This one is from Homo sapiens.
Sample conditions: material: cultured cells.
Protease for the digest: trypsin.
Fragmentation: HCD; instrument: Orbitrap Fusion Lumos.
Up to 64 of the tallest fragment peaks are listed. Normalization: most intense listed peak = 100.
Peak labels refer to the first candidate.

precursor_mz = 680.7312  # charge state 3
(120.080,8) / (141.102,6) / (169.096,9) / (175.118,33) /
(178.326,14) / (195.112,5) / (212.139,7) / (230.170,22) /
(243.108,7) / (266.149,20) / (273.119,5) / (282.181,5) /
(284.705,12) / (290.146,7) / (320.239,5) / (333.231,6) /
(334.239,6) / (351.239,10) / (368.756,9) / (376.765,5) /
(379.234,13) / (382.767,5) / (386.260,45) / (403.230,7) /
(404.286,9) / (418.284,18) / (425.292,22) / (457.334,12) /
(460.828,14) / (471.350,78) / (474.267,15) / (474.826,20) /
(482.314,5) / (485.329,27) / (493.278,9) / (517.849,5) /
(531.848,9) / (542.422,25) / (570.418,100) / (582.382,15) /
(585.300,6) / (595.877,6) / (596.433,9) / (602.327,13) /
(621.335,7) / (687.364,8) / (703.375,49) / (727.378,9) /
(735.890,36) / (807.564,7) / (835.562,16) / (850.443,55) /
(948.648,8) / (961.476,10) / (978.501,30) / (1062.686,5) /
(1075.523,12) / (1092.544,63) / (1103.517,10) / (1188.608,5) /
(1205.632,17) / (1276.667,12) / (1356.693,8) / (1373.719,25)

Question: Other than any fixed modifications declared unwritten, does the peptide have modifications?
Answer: Yes - a TMT 6/10/11-plex tag on K2.

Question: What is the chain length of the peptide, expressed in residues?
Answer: 16 amino acid residues.

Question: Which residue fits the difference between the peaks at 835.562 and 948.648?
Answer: A difference of 113.086 is observed; it matches leucine or isoleucine (L/I), residue mass 113.084.

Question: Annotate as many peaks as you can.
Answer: 175.118 is y1 +R, 290.146 is y2 +D, 403.230 is y3 +L, 474.267 is y4 +A, 602.327 is y5 +Q, 703.375 is y6 +T, 850.443 is y7 +F, 978.501 is y8 +Q, 1092.544 is y9 +N, 1205.632 is y10 +I, 1276.667 is y11 +A, 1373.719 is y12 +P, 687.364 is y12^2, 735.890 is y13^2 +P, 471.350 is b2 +LK(+229.16), 570.418 is b3 +V, 334.239 is b4^2 +P, 382.767 is b5^2 +P, 835.562 is b6 +A, 418.284 is b6^2, 948.648 is b7 +I, 474.826 is b7^2, 1062.686 is b8 +N, 531.848 is b8^2, 595.877 is b9^2 +Q, 273.119 is y2-NH3, 585.300 is y5-NH3, 961.476 is y8-NH3, 1075.523 is y9-NH3, 1188.608 is y10-NH3, 1356.693 is y12-NH3, 727.378 is y13-NH3^2, 542.422 is a3, 807.564 is a6, 141.102 is int(PA-CO), 169.096 is int(PA), 195.112 is int(PP), 243.108 is int(NQ), 266.149 is int(PPA), 282.181 is int(PAI), 379.234 is int(PPAI), 457.334 is int(K(+229.16)V), 493.278 is int(PPAIN), 621.335 is int(PPAINQ), 120.080 is Imm-F, 230.170 is tag ion

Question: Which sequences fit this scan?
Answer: LK(+229.16)VPPAINQFTQALDR
Confidence in the match: 99%

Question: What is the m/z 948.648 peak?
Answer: m/z 948.648, ion b7, the first 7 residues (LKVPPAI), charge 1+.

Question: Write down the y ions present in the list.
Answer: y1, y2, y3, y4, y5, y6, y7, y8, y9, y10, y11, y12 and y13.